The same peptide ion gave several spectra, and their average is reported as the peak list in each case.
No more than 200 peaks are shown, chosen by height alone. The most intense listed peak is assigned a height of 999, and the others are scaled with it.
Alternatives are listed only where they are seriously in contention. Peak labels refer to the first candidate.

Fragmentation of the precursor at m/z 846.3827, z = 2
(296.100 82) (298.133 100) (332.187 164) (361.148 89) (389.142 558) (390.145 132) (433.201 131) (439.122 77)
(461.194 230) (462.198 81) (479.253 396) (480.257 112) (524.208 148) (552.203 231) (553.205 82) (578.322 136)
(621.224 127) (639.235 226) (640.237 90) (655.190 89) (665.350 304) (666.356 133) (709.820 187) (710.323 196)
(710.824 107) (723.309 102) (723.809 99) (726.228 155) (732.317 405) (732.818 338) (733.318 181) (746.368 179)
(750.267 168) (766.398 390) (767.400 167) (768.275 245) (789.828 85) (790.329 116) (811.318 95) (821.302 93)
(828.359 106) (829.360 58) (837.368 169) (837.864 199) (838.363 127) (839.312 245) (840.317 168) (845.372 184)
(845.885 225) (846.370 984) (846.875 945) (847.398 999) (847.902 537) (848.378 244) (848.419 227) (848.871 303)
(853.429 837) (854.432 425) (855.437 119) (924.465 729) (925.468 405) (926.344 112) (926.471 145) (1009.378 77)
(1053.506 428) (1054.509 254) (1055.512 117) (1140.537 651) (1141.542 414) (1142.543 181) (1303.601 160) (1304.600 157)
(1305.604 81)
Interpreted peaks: y3 +GQK (332.19), y4 +F (479.25), y5 +V (578.32), y6 +S (665.35), y7 +T (766.40), y8 +S (853.43), y9 +A (924.47), y10 +E (1053.51), y11 +S (1140.54), y12 +Y (1303.60), y13^2 +C[Carbamidomethyl] (732.32), y14^2 +D (789.83), b3 +IDC[Carbamidomethyl] (389.14), b4 +Y (552.20), b5 +S (639.24), b6 +E (768.28), b7 +A (839.31), b8 +S (926.34), y13-H2O^2 (723.31), b5-H2O (621.22), b6-H2O (750.27), b7-H2O (821.30), b9-H2O (1009.38), a3 (361.15), a4 (524.21), a7 (811.32), precursor-H2O^2 (837.37), precursor-NH3^2 (837.86), precursor^2 (846.37), internal-DC[Carbamidomethyl]Y (439.12), b3 13C (390.15), y4 13C (480.26), b4 13C (553.21), b5 13C (640.24), y6 13C (666.36), y13-H2O^2 13C (723.81), y13^2 13C (732.82), y13^2 13C2 (733.32), y7 13C (767.40), y14^2 13C (790.33), precursor-NH3^2 13C (838.36), b7 13C (840.32), precursor^2 13C (846.88), y8 13C (854.43), y8 13C2 (855.44), y9 13C (925.47), y9 13C2 (926.47), y10 13C (1054.51), y10 13C2 (1055.51), y11 13C (1141.54), y11 13C2 (1142.54), y12 13C (1304.60), y12 13C2 (1305.60)
First choice: IDC[Carbamidomethyl]YSEASTSVFGQK
Conf.: 99%
Next best: none
Elemental formula: C72H110N18O27S; Calculated mass: 1690.7509 Da; Explained intensity: 75%; Bonds covered: 12 of 14

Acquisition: Species: Zea mays. Fragmented using CID.